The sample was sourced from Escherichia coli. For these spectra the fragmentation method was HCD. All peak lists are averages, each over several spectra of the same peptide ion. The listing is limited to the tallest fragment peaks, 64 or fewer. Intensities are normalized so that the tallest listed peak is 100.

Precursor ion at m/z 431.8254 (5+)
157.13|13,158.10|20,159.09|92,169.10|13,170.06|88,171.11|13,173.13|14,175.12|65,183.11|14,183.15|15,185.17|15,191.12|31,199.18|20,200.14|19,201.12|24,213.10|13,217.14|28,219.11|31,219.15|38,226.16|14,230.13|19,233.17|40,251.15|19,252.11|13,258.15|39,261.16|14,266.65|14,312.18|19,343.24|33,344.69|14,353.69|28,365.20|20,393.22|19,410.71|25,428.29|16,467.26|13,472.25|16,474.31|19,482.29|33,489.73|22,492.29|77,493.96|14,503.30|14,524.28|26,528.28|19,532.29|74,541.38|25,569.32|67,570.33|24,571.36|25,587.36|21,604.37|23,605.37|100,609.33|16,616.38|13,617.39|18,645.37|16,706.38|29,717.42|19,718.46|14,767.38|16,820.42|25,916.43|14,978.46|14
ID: WAAMLHEVGLNINHSGLHR
How sure: 99%
Modified residues: none; Chemical formula: C95H147N31O25S; Theoretical neutral mass: 2154.0905 Da; Backbone bonds with an ion: 10 of 18; Species: Escherichia coli
Peaks accounted for: 159.09 = Imm-W | 569.32 = y5 | 175.12 = y1 | 258.15 = internal SGL | 482.29 = y4 | 706.38 = y6 | 353.69 = y6 2+ | 524.28 = y9 2+ | 410.71 = y7 2+ | 820.42 = y7 | 570.33 = y5 iso1 | 365.20 = internal INH | 312.18 = y2 | 230.13 = a2 | 528.28 = y14 3+ | 609.33 = y11 2+ | 344.69 = y6-H2O 2+ | 467.26 = y8 2+